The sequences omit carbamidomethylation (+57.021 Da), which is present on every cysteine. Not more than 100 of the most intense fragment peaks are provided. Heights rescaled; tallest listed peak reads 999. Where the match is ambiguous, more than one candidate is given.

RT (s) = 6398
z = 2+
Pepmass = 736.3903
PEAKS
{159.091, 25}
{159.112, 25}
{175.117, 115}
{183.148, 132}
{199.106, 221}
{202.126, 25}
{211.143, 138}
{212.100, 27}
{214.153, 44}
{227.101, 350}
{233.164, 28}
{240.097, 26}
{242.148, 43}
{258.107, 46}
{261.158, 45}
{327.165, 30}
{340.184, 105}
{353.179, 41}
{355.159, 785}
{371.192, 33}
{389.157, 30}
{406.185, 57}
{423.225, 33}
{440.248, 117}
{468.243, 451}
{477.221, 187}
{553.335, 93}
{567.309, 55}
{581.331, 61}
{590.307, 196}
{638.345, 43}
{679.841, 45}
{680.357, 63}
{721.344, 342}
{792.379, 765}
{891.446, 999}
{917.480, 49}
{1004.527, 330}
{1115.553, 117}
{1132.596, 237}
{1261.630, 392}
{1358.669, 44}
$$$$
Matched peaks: no ion series assigned
Best candidate: unassigned
Neutral mass: 1470.766 Da

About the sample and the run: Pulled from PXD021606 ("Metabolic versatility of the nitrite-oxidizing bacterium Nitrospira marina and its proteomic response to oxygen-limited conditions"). This sample is of Nitrospira marina Nb-295 origin. Experimental condition: strain: Nb-295; material: cells. Proteins were digested with trypsin. MS instrument: Q Exactive.